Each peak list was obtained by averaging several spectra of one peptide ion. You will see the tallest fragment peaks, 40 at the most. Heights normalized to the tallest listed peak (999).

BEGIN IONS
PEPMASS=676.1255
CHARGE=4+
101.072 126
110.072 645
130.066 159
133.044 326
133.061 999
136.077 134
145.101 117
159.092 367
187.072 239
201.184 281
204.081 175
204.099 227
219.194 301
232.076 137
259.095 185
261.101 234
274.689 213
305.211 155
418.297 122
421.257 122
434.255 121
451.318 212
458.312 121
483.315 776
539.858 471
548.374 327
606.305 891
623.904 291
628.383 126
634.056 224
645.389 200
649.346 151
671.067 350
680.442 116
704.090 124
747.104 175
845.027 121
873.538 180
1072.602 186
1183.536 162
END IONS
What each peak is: y1 (133.061), b3^2+ (483.315), immonium H (110.072), b4^2+ (539.858), b13^3+ (671.067), immonium C(cam) (133.044), b6^2+ (623.904), y2-NH3 (187.072), y2 (204.099), b11^2+ (873.538), int(C(+57.02)A-CO) (204.081), b15^3+ (747.104), intact tag (305.211), int(C(+57.02)A) (232.076), b12^3+ (628.383), immonium Q (101.072), b14^3+ (704.090), b1 (418.297), b10^2+ (845.027), b7^2+ (680.442)
Best match: (+304.21)-LK(+304.21)DLPAITLDGHQVEVC(+57.02)AN (high, 99%)
Modifications: an iTRAQ 8-plex tag on the N-terminus, an iTRAQ 8-plex tag on K2 and carbamidomethylation on C17 | Protein: Phosphoenolpyruvate-protein phosphotransferase (ptsI, P08839) | Location: 256-274

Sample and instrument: Species: Escherichia coli. Peptides were fragmented with HCD.